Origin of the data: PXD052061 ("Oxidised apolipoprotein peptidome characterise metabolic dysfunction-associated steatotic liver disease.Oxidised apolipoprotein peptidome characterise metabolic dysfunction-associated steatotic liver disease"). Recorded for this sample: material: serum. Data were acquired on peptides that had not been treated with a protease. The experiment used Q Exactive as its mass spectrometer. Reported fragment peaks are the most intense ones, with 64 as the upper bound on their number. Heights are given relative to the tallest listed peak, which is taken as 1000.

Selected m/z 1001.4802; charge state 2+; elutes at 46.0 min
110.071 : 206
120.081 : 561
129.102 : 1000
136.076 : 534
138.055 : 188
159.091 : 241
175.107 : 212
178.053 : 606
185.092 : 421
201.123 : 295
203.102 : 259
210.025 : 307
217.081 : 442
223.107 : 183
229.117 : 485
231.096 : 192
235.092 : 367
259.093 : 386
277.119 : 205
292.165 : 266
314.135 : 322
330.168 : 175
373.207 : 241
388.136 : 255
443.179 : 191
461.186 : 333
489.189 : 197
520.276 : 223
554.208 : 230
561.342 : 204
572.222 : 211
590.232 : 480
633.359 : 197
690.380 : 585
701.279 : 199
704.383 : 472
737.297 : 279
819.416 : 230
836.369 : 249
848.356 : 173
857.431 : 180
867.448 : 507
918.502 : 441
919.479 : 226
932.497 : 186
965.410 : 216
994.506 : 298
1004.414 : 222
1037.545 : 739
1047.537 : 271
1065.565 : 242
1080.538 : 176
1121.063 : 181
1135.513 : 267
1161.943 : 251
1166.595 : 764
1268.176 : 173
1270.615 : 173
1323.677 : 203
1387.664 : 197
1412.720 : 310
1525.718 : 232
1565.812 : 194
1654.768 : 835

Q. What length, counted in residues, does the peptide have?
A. Length: 17 residues.

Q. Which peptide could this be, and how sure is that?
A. TTEEEFVEGIYKVEIDT
Est. probability: 99%

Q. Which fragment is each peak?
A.
y2	235.092
y6	704.383
y7	867.448
y9	1037.545
y10	1166.595
y12	1412.720
b2	203.102
b4	461.186
b5	590.232
b6	737.297
b7	836.369
b8	965.410
b10	1135.513
b13	1525.718
b14	1654.768
y2-H2O	217.081
y3-H2O	330.168
b2-H2O	185.092
b3-H2O	314.135
b4-H2O	443.179
b5-H2O	572.222
b9-H2O	1004.414
a2	175.107
int. VE-CO	201.123
int. VE	229.117
int. TE	231.096
int. EE	259.093
int. EF	277.119
int. YK	292.165
int. EEE	388.136
int. YKVE	520.276
imm(F)	120.081
imm(Y)	136.076

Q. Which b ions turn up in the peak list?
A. b2, b4, b5, b6, b7, b8, b10, b13 and b14.

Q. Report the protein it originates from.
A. Transthyretin (TTR, P02766), residues 79 to 95.

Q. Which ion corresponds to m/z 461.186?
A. That peak, m/z 461.186, is b4: the first 4 residues (TTEE), charge 1+.